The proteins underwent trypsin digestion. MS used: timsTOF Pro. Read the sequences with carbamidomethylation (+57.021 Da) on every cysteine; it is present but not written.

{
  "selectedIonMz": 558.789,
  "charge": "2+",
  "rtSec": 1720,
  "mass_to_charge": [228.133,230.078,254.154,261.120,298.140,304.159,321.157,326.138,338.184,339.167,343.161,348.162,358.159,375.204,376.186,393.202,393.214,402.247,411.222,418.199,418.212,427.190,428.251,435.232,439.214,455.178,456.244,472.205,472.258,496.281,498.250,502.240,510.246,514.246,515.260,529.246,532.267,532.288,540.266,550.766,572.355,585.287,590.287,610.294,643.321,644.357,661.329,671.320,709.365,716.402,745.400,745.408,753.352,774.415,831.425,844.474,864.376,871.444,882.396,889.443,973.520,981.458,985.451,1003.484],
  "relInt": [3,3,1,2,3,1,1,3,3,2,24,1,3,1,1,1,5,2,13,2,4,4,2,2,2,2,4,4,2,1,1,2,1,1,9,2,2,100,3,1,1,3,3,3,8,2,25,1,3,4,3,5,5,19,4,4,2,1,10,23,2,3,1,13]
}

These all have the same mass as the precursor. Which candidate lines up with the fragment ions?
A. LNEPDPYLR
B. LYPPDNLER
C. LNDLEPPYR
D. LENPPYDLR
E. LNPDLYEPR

Option C, LNDLEPPYR.

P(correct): 0.99
Peak assignments:
b2	228.133
int ND	230.078
y2-NH3	321.157
b3-NH3	326.138
y2	338.184
b3	343.161
int DLE	358.159
y3-NH3	418.212
a4	428.251
y3	435.232
b4-NH3	439.214
b4	456.244
int NDLE	472.205
y8^2	502.240
y4-NH3	515.260
y4	532.288
b5	585.287
y5-H2O	643.321
y5	661.329
y6	774.415
y7	889.443
y8	1003.484